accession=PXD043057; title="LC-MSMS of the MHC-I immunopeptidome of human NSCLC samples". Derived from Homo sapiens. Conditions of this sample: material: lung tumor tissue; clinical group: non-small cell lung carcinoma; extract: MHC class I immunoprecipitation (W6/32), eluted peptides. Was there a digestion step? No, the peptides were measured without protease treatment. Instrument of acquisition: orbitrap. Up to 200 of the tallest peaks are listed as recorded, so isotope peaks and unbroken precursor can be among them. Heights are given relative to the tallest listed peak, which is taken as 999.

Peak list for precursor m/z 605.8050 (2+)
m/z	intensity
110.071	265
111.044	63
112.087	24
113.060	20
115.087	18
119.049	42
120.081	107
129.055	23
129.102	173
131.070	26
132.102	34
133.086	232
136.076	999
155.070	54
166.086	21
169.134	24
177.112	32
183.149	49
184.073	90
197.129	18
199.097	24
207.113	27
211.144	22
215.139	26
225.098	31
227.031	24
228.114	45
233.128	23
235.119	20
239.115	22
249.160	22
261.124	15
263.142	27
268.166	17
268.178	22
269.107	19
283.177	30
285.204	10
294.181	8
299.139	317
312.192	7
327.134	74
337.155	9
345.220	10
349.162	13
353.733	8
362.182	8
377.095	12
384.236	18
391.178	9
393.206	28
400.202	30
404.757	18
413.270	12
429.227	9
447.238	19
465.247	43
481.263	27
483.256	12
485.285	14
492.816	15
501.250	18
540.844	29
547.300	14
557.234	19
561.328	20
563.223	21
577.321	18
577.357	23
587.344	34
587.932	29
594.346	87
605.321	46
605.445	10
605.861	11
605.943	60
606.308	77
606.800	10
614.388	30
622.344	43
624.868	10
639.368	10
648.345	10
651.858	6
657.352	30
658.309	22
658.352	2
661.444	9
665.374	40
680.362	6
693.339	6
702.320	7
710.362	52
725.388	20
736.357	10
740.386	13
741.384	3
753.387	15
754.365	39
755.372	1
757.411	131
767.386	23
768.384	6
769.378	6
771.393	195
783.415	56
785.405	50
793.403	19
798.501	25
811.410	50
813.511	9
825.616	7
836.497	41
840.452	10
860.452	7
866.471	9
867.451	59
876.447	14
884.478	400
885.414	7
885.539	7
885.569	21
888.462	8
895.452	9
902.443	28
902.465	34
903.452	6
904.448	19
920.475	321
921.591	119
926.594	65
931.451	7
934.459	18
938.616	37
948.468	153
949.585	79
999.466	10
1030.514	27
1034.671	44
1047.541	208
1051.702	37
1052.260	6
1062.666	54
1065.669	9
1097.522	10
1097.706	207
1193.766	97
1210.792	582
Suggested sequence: YYLNRTHML
Match probability: 0.99
Monoisotopic mass: 1209.5965 Da | Precursor mass error: -0.8 ppm | Matched intensity: 46% | Bonds covered: 8 of 8 | Taxon: Homo sapiens | Precursor neutral mass: 1209.595 Da | Order not shown by the fragments: none
Ions assigned: 136.08 [imm. Y]; 884.48 [y7]; 920.48 [a7]; 299.14 [a2]; 110.07 [imm. H]; 1047.54 [y8]; 771.39 [y6]; 948.47 [b7]; 327.13 [b2]; 867.45 [y7-NH3]; 783.42 [a6]; 710.36 [b5]; 811.41 [b6]; 754.37 [y6-NH3]; 132.10 [y1]; 400.20 [y3]; 657.35 [y5]; 263.14 [y2]; 1030.51 [y8-NH3]; 112.09 [imm. R-NH3]; 239.12 [internal-TH]; 793.40 [b6-H2O]; 269.11 [internal-HM]; 384.24 [internal-LNR]; 501.25 [y4]; 753.39 [y6-H2O]; 547.30 [internal-YLNR]; 485.29 [internal-LNRT]; 866.47 [y7-H2O]; 931.45 [b7-NH3]; 693.34 [b5-NH3]; 658.35 [y5+i]; 755.37 [y6-NH3+i]